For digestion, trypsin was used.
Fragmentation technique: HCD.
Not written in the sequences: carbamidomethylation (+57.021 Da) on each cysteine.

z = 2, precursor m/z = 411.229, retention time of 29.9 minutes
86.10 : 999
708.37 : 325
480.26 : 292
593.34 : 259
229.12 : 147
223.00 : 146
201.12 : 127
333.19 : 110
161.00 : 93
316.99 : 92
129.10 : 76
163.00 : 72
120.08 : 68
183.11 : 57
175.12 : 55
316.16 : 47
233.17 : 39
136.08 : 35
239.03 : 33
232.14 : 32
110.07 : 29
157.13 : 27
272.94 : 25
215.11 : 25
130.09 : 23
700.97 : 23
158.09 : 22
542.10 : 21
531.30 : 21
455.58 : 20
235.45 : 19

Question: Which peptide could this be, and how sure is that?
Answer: IDIFTGR, 98%

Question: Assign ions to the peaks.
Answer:
- y1, 175.12
- y2, 232.14
- y3, 333.19
- y4, 480.26
- y5, 593.34
- y6, 708.37
- b2, 229.12
- y1-NH3, 158.09
- y2-NH3, 215.11
- y3-NH3, 316.16
- a2, 201.12
- imm(L/I), 86.10
- imm(F), 120.08